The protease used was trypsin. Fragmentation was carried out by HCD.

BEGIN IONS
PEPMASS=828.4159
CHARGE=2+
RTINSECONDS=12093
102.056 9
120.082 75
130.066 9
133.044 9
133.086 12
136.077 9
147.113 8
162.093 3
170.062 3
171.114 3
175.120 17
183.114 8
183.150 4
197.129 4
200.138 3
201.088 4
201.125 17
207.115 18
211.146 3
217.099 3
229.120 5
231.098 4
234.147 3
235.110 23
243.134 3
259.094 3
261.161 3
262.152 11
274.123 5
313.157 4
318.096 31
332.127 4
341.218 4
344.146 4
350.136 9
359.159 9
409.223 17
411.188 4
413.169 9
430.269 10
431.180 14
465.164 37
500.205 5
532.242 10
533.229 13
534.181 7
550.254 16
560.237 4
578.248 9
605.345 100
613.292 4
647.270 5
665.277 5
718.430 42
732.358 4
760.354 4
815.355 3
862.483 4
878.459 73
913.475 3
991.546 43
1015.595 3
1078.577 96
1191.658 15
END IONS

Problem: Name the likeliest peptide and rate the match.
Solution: FSN(+0.98)DLSLC(+57.02)LPVFSR
Match confidence: 0.99

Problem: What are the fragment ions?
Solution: 175.12 y1, 262.15 y2, 409.22 y3, 605.35 y5, 718.43 y6, 878.46 y7, 991.55 y8, 1078.58 y9, 1191.66 y10, 235.11 b2, 350.14 b3, 465.16 b4, 578.25 b5, 665.28 b6, 217.10 b2-H2O, 332.13 b3-H2O, 560.24 b5-H2O, 647.27 b6-H2O, 760.35 b7-H2O, 207.12 a2, 550.25 a5, 183.11 int. LS-H2O, 183.15 int. LP-CO, 197.13 int. PV, 201.13 int. LS, 211.15 int. LP, 229.12 int. DL, 274.12 int. LC(+57.02), 318.10 int. SN(+0.98)D, 344.15 int. N(+0.98)DL, 431.18 int. SN(+0.98)DL, 120.08 immonium F, 133.04 immonium C(cam)

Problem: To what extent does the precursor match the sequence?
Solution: Theoretical m/z = 828.4085, thus error = +8.9 ppm.